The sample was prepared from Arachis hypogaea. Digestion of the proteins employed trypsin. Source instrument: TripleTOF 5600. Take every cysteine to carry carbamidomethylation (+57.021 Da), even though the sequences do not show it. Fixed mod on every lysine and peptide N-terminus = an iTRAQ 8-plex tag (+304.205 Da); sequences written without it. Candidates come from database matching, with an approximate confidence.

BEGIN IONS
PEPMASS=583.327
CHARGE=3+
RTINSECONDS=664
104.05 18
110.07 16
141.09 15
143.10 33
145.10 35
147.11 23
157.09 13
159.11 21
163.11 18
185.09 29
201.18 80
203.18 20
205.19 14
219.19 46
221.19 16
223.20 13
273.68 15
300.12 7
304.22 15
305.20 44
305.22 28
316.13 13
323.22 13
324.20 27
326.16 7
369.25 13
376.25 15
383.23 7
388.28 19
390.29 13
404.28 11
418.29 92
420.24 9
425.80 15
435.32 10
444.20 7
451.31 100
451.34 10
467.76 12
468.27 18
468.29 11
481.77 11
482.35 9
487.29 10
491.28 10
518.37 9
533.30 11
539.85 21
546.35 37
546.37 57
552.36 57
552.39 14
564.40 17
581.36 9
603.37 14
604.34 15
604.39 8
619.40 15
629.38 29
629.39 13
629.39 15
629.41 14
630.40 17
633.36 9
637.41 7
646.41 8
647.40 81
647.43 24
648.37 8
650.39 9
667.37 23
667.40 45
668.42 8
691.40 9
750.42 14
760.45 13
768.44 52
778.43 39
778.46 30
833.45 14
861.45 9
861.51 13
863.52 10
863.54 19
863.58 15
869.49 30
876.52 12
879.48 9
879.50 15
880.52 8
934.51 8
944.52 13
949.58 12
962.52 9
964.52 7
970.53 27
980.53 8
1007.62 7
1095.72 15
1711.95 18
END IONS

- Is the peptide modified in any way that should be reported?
  No, nothing to report.

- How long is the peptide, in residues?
  The peptide is 10 residues long.

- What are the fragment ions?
  - 451.31: y1
- 552.36: y2
- 768.44: y4
- 869.49: y5
- 970.53: y6
- 418.29: b1
- 546.35: b2
- 647.40: b3
- 778.43: b4
- 879.48: b5
- 980.53: b6
- 750.42: y4-H2O
- 629.39: b3-H2O
- 962.52: b6-H2O
- 390.29: a1
- 619.40: a3
- 104.05: M immonium

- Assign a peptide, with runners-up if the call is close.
  1. IQTMTTTDTK [99%]

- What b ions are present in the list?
  b1, b2, b3, b4, b5 and b6.

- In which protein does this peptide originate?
  4-hydroxy-3-methylbut-2-en-1-yl diphosphate synthase (ferredoxin), chloroplastic (Ahy_A08g039301, A0A445BVW2), residues 177 to 186; number of other genes with the same peptide: 3.

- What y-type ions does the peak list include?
  y1, y2, y4, y5 and y6.